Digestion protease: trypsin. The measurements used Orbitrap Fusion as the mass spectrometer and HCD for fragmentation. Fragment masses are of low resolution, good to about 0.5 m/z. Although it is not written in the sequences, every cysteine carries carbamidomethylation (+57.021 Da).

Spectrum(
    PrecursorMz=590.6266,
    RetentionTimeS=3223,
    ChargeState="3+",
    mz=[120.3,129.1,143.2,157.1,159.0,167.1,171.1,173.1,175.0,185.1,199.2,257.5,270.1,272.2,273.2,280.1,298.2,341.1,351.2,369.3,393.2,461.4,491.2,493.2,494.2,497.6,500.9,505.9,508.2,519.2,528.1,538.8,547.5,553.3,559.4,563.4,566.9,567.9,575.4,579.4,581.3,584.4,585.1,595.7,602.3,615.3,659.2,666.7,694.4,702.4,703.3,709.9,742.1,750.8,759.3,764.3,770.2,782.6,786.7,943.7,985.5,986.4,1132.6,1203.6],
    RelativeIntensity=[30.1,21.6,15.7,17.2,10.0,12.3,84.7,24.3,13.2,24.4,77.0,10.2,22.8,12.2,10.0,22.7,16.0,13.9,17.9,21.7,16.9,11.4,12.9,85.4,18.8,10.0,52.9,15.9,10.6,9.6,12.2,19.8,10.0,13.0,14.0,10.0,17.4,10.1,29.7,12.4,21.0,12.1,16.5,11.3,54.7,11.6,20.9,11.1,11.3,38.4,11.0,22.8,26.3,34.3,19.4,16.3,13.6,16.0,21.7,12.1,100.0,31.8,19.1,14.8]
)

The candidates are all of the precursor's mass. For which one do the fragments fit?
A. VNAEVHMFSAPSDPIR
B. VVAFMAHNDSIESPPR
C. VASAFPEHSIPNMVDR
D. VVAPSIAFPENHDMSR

D. A count of matched b and y ions gives 3 for A, 13 for B, 3 for C and 16 for D.

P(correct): 0.99
Explained peaks: 175.0 = y_1 | 393.2 = y_3 | 508.2 = y_4 | 759.3 = y_6 | 985.5 = y_8 | 493.2 = y_8²⁺ | 1132.6 = y_9 | 566.9 = y_9²⁺ | 1203.6 = y_10 | 602.3 = y_10²⁺ | 659.2 = y_11²⁺ | 702.4 = y_12²⁺ | 750.8 = y_13²⁺ | 500.9 = y_13³⁺ | 786.7 = y_14²⁺ | 199.2 = b_2 | 270.1 = b_3 | 563.4 = b_11²⁺ | 157.1 = y_1-H2O | 491.2 = y_4-NH3 | 171.1 = a_2 | 120.3 = imm. F | 986.4 = y_8+i